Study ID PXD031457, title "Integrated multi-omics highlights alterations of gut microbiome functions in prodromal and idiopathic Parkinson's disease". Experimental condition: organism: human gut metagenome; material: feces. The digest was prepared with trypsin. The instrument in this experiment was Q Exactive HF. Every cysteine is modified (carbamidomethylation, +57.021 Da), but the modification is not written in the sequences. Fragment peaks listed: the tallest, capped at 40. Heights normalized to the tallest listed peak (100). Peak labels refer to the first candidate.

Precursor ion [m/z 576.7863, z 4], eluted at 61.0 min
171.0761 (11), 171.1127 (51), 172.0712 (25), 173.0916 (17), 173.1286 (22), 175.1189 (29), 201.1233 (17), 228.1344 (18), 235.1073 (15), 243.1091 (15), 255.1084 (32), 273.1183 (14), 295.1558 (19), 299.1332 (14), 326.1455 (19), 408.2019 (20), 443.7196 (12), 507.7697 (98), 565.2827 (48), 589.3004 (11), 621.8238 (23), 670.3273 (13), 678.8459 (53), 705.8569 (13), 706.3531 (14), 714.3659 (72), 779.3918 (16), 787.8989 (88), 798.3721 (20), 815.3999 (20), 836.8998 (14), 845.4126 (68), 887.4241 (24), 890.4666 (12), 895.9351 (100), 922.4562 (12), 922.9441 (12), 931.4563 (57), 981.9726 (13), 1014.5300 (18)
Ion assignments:
y1+ +R 175.1189
y4+ +ERE 589.3004
y4++ 295.1558
y6+ +PE 815.3999
y6++ 408.2019
y7++ +A 443.7196
y8+ +K 1014.5300
y8++ 507.7697
y9++ +D 565.2827
y10++ +I 621.8238
y11++ +N 678.8459
y12++ +A 714.3659
y13++ +F 787.8989
y14++ +D 845.4126
y15++ +T 895.9351
y16++ +A 931.4563
y17++ +T 981.9726
b2+ +VA 171.1127
b3+ +G 228.1344
b18++ 922.9441
y6-NH3+ 798.3721
y11-NH3++ 670.3273
y12-NH3++ 705.8569
y13-NH3++ 779.3918
y14-NH3++ 836.8998
y15-NH3++ 887.4241
y16-H2O++ 922.4562
int GN 172.0712
int TA 173.0916
int AGN 243.1091
int GNT-H2O 255.1084
int GNT 273.1183
y12-NH3++ iso1 706.3531
What it could be:
  VAGNTATDFANIDKAPEERER, probability 99%
PTMs: none
Formula: C96H154N30O36
Calculated monoisotopic mass: 2303.1142 Da
Error: +0.8 ppm
Share of listed intensity explained: 91%
Observed mass: 2303.116 Da
Order taken from the database: V1-A2, P16-E17, R19-E20